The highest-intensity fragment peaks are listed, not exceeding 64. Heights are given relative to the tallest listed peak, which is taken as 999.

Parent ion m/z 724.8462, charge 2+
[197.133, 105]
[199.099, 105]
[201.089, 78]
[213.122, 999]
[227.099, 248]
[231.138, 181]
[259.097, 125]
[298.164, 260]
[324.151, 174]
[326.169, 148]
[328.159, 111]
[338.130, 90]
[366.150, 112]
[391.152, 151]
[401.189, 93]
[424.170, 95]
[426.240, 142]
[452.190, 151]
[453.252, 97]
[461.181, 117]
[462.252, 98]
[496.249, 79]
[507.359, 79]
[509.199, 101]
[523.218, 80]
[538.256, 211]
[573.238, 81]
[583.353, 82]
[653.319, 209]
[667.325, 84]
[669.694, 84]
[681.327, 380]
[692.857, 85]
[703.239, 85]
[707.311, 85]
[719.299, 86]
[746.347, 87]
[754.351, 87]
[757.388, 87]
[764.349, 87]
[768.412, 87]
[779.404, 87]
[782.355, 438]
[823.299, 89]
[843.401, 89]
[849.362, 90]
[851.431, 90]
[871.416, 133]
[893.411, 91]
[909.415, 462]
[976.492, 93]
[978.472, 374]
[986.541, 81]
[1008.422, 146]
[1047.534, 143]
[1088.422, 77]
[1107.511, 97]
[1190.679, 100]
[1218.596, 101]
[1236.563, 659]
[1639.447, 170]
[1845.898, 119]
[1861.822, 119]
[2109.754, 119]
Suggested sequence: EEPVTPEPEVEPP (99%)
Mods: none
Chemical formula: C64H97N13O25
Error: +4.1 ppm
Bonds covered: 7 of 12
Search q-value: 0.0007
From protein: Thioredoxin domain-containing protein 5 (TXNDC5, Q8NBS9)
Protein positions: 170-182
Taxon: Homo sapiens
Neutral mass: 1447.678 Da
Order not fixed by the main ion series: P3-T5, P8-E9
Fragment ions:
[197.133, 105] unassigned
[199.099, 105] unassigned
[201.089, 78] unassigned
[213.122, 999] y2
[227.099, 248] unassigned
[231.138, 181] unassigned
[259.097, 125] b2
[298.164, 260] unassigned
[324.151, 174] y3-H2O
[326.169, 148] int(EPV)
[328.159, 111] a3
[338.130, 90] b3-H2O
[366.150, 112] unassigned
[391.152, 151] unassigned
[401.189, 93] unassigned
[424.170, 95] unassigned
[426.240, 142] unassigned
[452.190, 151] unassigned
[453.252, 97] unassigned
[461.181, 117] unassigned
[462.252, 98] unassigned
[496.249, 79] unassigned
[507.359, 79] unassigned
[509.199, 101] unassigned
[523.218, 80] unassigned
[538.256, 211] b5-H2O
[573.238, 81] unassigned
[583.353, 82] unassigned
[653.319, 209] b6
[667.325, 84] y6
[669.694, 84] unassigned
[681.327, 380] unassigned
[692.857, 85] unassigned
[703.239, 85] unassigned
[707.311, 85] unassigned
[719.299, 86] unassigned
[746.347, 87] unassigned
[754.351, 87] a7
[757.388, 87] unassigned
[764.349, 87] b7-H2O
[768.412, 87] unassigned
[779.404, 87] unassigned
[782.355, 438] b7
[823.299, 89] unassigned
[843.401, 89] unassigned
[849.362, 90] unassigned
[851.431, 90] unassigned
[871.416, 133] unassigned
[893.411, 91] y8
[909.415, 462] unassigned
[976.492, 93] y9-H2O
[978.472, 374] unassigned
[986.541, 81] unassigned
[1008.422, 146] b9
[1047.534, 143] unassigned
[1088.422, 77] unassigned
[1107.511, 97] b10
[1190.679, 100] unassigned
[1218.596, 101] unassigned
[1236.563, 659] b11
[1639.447, 170] unassigned
[1845.898, 119] unassigned
[1861.822, 119] unassigned
[2109.754, 119] unassigned

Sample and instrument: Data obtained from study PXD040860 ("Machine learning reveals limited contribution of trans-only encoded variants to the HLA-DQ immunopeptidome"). The sample was prepared from Homo sapiens. Experimental condition: run type: fraction series; strain: IHW09031; material: HLA-homozygous B lymphoblastoid cells; medium: RPMI with 15% fetal bovine serum and sodium pyruvate; extract: HLA-DQ-bound peptides (SPVL3 antibody affinity eluate); fraction: RP-HPLC fraction 19. Peptides analyzed as is, no protease digest. The mass spectrometer used for acquisition was TripleTOF 5600.